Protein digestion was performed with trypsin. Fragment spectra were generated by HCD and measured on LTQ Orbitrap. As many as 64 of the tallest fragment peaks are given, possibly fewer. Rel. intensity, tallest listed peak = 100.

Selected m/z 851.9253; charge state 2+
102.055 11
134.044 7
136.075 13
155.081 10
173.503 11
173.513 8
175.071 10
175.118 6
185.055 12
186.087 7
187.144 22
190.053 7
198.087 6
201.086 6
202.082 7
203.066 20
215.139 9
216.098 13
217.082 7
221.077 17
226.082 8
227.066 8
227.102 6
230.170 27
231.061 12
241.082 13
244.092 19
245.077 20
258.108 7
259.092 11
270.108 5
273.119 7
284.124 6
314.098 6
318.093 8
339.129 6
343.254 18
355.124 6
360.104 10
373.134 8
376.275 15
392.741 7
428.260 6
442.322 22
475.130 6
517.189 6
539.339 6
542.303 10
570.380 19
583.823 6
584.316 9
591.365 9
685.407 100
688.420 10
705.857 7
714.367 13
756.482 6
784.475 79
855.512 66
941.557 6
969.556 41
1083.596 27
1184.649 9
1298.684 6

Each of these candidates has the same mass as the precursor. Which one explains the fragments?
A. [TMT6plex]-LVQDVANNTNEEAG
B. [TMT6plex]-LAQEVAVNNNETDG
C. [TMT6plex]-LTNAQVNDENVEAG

Candidate A.

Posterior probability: 0.99
Annotated peaks: 102.055: imm. E; 186.087: internal AN; 198.087: internal NT-H2O; 201.086: internal EA; 216.098: internal NT; 230.170: intact tag; 241.082: internal EE-H2O; 244.092: internal QD; 258.108: y3-H2O; 259.092: internal EE; 343.254: b1; 355.124: internal NEE-H2O; 373.134: internal NEE; 442.322: b2; 570.380: b3; 685.407: b4; 756.482: a5; 784.475: b5; 855.512: b6; 941.557: a7; 969.556: b7; 1083.596: b8; 1184.649: b9; 1298.684: b10